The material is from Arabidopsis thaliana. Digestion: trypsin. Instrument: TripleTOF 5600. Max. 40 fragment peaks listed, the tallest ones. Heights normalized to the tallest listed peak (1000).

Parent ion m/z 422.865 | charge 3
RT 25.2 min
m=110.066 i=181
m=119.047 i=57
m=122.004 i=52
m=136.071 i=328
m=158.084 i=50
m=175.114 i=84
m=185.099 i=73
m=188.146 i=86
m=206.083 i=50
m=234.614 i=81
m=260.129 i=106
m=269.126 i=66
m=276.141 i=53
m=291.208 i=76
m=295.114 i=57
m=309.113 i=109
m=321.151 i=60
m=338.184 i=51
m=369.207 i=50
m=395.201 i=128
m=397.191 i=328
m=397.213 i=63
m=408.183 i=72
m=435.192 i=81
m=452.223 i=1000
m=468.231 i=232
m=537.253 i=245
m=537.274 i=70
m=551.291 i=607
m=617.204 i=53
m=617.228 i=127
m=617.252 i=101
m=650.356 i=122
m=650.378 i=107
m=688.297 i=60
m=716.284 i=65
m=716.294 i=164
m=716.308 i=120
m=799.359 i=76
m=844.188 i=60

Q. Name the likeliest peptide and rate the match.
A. (+144.10)-DHAC(+45.99)VVGGYR - firm

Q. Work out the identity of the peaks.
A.
338.184 y2
395.201 y3
452.223 y4
551.291 y5
650.356 y6
799.359 y7
397.191 b2
468.231 b3
234.614 b3++
617.228 b4
309.113 b4++
716.294 b5
408.183 b6++
321.151 y2-NH3
435.192 y4-NH3
688.297 a5

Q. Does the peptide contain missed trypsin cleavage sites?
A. The peptide contains none.

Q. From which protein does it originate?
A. rRNA 2'-O-methyltransferase fibrillarin 1 (FIB1, Q9FEF8), residues 289 to 298 (not unique: other genes encoding it, 4).

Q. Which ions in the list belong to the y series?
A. y2, y3, y4, y5, y6 and y7.